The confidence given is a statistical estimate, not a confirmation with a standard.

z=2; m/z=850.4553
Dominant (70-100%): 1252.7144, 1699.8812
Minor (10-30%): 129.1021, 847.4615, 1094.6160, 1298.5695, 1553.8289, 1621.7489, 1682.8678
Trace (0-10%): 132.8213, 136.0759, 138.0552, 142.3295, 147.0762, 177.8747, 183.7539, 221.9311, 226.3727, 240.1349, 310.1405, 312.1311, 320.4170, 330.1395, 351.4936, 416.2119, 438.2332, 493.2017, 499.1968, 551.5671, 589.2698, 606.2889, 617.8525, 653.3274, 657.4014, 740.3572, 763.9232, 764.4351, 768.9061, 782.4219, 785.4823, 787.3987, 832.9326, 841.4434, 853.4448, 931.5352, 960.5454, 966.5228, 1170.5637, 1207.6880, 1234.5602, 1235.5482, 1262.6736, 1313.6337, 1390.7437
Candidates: {"NSQYLKLLSSQKYQ": "99%"}
PTMs: none
Elemental formula: C76H122N20O24
Calculated monoisotopic mass: 1698.8941 Da
Matched intensity: 34%
Taxon: Homo sapiens
Order not shown by the fragments: N1-Q3, S10-Q11
Peak labels:
mz,ion
136.0759,imm Y
147.0762,y1
310.1405,y2
312.1311,b3-H2O
330.1395,b3
416.2119,internal LSSQ
438.2332,y3
493.2017,b4
589.2698,b5-NH3
606.2889,b5
653.3274,y5
740.3572,y6
768.9061,b13-NH3++
841.4434,p-H2O++
847.4615,b7
853.4448,y7
960.5454,b8
966.5228,y8
1094.6160,y9
1207.6880,y10
1262.6736,b11
1390.7437,b12
1553.8289,b13

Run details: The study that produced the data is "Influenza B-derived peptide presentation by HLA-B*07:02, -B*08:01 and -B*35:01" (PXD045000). Sample: Homo sapiens. Conditions of this sample: strain: C1R.B*07:02; material: B-lymphoblastoid cells; genotype: transfected with HLA-B*07:02; treatment: uninfected; extract: HLA class I peptides immunopurified with W6/32 antibody; fraction: pool 9. The spectra come from peptides that were not subjected to protease digestion. Mass spectrometer: Q Exactive.